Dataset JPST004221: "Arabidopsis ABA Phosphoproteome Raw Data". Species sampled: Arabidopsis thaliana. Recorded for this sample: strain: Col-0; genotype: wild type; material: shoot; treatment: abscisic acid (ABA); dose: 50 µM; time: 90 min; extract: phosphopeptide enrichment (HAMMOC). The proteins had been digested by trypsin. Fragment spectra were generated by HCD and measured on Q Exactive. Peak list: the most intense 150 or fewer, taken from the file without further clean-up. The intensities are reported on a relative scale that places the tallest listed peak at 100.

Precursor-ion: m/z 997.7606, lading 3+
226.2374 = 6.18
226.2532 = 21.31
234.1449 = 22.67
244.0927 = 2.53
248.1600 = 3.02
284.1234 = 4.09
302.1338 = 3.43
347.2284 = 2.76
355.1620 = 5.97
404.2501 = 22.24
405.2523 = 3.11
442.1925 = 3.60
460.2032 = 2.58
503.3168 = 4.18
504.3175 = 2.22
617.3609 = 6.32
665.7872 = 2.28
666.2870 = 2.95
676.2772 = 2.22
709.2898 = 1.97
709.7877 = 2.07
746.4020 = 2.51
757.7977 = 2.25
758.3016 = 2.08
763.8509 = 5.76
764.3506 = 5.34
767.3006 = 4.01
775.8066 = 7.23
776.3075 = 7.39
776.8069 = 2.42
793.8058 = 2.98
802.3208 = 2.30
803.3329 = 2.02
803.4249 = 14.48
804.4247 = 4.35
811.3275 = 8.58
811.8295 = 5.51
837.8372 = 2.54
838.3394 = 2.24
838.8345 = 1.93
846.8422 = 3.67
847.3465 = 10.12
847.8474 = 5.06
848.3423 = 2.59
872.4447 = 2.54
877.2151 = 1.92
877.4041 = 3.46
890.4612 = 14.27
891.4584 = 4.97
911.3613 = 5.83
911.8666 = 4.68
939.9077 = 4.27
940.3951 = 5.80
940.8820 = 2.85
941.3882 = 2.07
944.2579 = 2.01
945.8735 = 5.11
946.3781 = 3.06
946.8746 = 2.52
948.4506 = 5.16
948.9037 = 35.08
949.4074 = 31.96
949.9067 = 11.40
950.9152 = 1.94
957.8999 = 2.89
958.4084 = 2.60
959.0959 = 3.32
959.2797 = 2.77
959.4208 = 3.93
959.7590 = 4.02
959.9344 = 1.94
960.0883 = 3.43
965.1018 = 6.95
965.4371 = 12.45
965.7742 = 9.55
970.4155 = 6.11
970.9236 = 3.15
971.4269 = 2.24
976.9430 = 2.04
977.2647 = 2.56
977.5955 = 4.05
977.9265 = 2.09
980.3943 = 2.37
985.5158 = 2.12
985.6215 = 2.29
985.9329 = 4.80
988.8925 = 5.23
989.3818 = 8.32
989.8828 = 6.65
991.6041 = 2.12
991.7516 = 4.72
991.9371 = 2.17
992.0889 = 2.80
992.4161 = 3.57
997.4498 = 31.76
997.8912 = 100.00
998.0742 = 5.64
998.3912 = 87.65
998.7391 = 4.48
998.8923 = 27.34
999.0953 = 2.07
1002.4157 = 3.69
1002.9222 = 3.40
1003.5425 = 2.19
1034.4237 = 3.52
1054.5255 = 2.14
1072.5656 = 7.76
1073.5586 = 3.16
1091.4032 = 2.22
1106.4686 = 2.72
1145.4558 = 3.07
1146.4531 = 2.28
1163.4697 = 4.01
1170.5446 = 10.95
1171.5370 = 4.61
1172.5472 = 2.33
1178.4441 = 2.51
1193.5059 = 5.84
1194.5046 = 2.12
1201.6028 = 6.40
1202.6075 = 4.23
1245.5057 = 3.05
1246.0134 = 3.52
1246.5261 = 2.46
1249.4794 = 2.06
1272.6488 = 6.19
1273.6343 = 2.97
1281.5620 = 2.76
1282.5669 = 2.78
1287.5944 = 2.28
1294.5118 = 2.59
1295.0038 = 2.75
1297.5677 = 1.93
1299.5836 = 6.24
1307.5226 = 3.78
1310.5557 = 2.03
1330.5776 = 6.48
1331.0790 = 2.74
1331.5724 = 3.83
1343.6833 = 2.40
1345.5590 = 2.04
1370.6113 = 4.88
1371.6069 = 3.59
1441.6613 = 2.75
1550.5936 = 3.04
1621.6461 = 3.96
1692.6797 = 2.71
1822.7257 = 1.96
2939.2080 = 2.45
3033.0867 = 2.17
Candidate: EATASSEKDDEGSQDAAES(ph)LSGENVGISK
Confidence: 0.95
Modified residues: phosphorylation on S19
Molecular formula: C115H188N33O58P
Explained intensity: 40%
Backbone bonds with an ion: 19 of 28
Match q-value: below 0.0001
Neutral mass: 2990.260 Da
Ions assigned: [(234.1449, "y2"), (404.2501, "y4"), (803.4249, "y8"), (890.4612, "y9"), (965.4371, "precursor-H3PO4(3+) isotope"), (1170.5446, "y11"), (965.7742, "precursor-H3PO4(3+) 2nd isotope"), (811.3275, "b16(2+)"), (1072.5656, "y11-H3PO4"), (776.3075, "b15(2+) isotope"), (775.8066, "b15(2+)"), (965.1018, "precursor-H3PO4(3+)"), (1330.5776, "b27-H3PO4(2+)"), (1201.6028, "y12-H3PO4"), (617.3609, "y6"), (1299.5836, "y12"), (1272.6488, "y13-H3PO4"), (970.4155, "y19-H2O(2+)"), (355.1620, "b4-H2O"), (911.3613, "b18(2+)"), (811.8295, "b16(2+) isotope"), (945.8735, "b19-H3PO4(2+)"), (891.4584, "y9 isotope"), (1370.6113, "y13"), (991.7516, "precursor-H2O(3+)"), (911.8666, "b18(2+) isotope"), (804.4247, "y8 isotope"), (1202.6075, "y12-H3PO4 isotope"), (503.3168, "y5"), (284.1234, "b3-H2O"), (1163.4697, "b11"), (767.3006, "b15-NH3(2+)"), (1621.6461, "b16"), (1331.5724, "b27-H3PO4(2+) 2nd isotope"), (1307.5226, "b13"), (1002.4157, "b20-H3PO4(2+)"), (846.8422, "b17(2+)"), (442.1925, "b5-H2O"), (1371.6069, "y13 isotope"), (992.4161, "precursor-H2O(3+) 2nd isotope"), (1034.4237, "b10"), (302.1338, "b3"), (1002.9222, "b20-H3PO4(2+) isotope"), (970.9236, "y19-H2O(2+) isotope"), (405.2523, "y4 isotope"), (1145.4558, "b11-H2O"), (946.3781, "b19-H3PO4(2+) isotope"), (1550.5936, "b15"), (992.0889, "precursor-H2O(3+) isotope"), (1282.5669, "y12-NH3"), (347.2284, "y3"), (1281.5620, "y12-H2O"), (1295.0038, "b25(2+) isotope"), (1441.6613, "y14"), (1331.0790, "b27-H3PO4(2+) isotope"), (1692.6797, "b17"), (1294.5118, "b25(2+)"), (460.2032, "b5"), (872.4447, "y9-H2O"), (837.8372, "b17-H2O(2+)"), (244.0927, "internal-QD"), (946.8746, "b19-H3PO4(2+) 2nd isotope"), (746.4020, "y7"), (776.8069, "b15(2+) 2nd isotope"), (1343.6833, "y14-H3PO4"), (802.3208, "b16-H2O(2+)"), (1146.4531, "b11-H2O isotope"), (838.3394, "b17-H2O(2+) isotope"), (971.4269, "y19-H2O(2+) 2nd isotope"), (676.2772, "b7"), (504.3175, "y5 isotope"), (1003.5425, "y10"), (709.7877, "b14-NH3(2+)"), (1345.5590, "y26(2+)"), (709.2898, "b14-H2O(2+)"), (838.8345, "b17-H2O(2+) 2nd isotope")]